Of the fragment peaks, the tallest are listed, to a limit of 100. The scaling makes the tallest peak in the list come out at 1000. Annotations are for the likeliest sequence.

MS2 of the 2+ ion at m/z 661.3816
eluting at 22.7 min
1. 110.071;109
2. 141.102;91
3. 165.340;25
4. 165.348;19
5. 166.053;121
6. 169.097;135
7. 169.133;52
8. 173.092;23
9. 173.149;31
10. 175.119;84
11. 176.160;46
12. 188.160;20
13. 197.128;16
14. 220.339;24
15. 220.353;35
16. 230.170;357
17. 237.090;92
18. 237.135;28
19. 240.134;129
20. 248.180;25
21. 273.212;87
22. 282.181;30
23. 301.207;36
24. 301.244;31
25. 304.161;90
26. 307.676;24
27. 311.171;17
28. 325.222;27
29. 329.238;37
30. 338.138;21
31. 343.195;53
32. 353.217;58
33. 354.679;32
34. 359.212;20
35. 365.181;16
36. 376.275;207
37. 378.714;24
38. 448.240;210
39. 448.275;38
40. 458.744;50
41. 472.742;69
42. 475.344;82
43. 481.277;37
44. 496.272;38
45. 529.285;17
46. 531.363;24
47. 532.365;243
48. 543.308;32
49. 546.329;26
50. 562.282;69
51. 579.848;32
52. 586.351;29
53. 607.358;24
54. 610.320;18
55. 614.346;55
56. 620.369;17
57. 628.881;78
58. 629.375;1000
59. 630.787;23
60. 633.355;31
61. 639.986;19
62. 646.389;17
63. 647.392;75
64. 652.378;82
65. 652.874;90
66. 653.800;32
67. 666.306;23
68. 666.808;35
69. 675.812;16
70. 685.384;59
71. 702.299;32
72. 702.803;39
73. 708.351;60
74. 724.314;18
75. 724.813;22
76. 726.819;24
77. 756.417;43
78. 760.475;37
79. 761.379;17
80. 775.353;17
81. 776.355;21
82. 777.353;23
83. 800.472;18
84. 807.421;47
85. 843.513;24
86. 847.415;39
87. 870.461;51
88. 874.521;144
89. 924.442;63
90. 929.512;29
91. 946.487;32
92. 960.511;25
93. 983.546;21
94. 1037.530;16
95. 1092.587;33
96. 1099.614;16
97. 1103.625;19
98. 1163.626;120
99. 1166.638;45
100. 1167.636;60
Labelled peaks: {"376.275": "y1 +K[TMT6plex]", "475.344": "y2 +V", "760.475": "y5 +VGE", "874.521": "y6 +N", "448.240": "b1 +[TMT6plex]-W[Dioxidation]", "562.282": "b2 +N", "847.415": "b5 +VGE", "946.487": "b6 +V", "633.355": "a3", "652.378": "prec-H2O++", "230.170": "cleaved tag", "652.874": "prec-H2O++ isotope"}
Best match: [TMT6plex]-W[Dioxidation]NVGEVK[TMT6plex]
Conf.: 0.90
Theoretical neutral mass: 1320.7443 Da
Mass error: +3.3 ppm
Intensity explained: 23%
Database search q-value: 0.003
Source protein: Uncharacterized protein (DQK91_12080, A0A6P1ZIC1)
Taxon: Oceanidesulfovibrio marinus
Observed mass: 1320.749 Da
Order taken from the database: V3-E5

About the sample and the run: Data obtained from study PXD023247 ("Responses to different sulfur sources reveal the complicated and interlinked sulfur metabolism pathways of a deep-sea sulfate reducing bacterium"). The sample comes from Oceanidesulfovibrio marinus. Cells lysed by sonication in 8 M urea; reduced, alkylated, trypsin digested; TMT labelled, pooled; high-pH reverse-phase fractionation; nanoLC-MS/MS on Q Exactive Plus, NSI positive mode, data-dependent acquisition. Sample conditions: run type: fraction series; strain: CS1; material: cells. Digest: trypsin. The spectra come from Q Exactive Plus, and fragmentation was by HCD.